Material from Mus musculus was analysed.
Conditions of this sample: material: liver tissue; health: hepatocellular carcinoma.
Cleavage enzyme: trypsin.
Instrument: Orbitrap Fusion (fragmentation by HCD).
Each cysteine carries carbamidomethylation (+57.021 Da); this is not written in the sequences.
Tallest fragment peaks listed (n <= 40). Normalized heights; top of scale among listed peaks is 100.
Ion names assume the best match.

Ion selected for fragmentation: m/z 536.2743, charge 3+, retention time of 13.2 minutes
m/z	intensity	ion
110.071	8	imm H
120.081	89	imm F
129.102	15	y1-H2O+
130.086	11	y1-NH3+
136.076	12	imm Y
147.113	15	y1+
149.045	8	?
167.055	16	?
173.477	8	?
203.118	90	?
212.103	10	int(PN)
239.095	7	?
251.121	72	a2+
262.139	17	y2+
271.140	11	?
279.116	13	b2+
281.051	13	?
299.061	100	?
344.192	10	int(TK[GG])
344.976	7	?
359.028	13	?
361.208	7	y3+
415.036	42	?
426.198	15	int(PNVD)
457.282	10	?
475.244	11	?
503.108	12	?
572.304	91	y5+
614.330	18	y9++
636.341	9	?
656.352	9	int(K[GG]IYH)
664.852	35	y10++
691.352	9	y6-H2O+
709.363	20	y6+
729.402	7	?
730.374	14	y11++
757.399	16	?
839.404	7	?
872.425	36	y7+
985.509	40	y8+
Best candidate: FMTK[GG]IYHPNVDK
Estimated confidence: 0.99
Error: +2.3 ppm | Backbone bonds with an ion: 10 of 11 | Source protein: Ubiquitin-conjugating enzyme E2 N (Ube2n, P61089) | Residues: 71-82 | Taxon: Mus musculus | Neutral mass: 1605.801 Da